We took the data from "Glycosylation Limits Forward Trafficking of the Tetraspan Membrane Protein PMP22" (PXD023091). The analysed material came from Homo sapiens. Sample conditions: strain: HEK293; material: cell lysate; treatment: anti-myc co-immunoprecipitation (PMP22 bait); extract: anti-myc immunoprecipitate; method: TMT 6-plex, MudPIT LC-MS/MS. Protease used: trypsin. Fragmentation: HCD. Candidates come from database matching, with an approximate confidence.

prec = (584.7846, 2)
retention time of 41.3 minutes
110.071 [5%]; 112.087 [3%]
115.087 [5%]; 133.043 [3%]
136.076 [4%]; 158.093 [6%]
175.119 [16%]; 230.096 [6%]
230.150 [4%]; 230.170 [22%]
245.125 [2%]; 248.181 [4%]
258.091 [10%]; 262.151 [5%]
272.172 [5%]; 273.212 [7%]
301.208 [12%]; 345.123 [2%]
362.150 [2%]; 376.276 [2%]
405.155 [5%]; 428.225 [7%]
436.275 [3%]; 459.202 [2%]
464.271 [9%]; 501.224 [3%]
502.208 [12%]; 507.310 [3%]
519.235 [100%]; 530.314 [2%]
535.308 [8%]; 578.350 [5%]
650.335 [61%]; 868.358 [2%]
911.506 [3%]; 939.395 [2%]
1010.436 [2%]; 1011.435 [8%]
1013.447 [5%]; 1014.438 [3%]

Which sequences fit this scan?
- [TMT6plex]-AYADPC[Carbamidomethyl]SR: 0.99

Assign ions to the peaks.
y4+ (519.235), b4+ (650.335), tag ion (230.170), y1+ (175.119), y4-NH3+ (502.208), b1+ (301.208), PC[Carbamidomethyl] internal (258.091), b2+ (464.271), b3+ (535.308), a1+ (273.212), PC[Carbamidomethyl]-CO internal (230.096), y1-NH3+ (158.093), y2+ (262.151), y3-NH3+ (405.155), Imm-Y (136.076), Imm-R-NH3 (112.087), a2+ (436.275), y4-H2O+ (501.224), Imm-C(cam) (133.043), a3+ (507.310), PC[Carbamidomethyl]S internal (345.123), y7+ (868.358), y2-NH3+ (245.125)

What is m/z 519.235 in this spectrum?
The peak at m/z 519.235 is assigned to y4+, which represents the last 4 residues (PCSR), charge 1+.

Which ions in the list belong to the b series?
b1, b2, b3 and b4.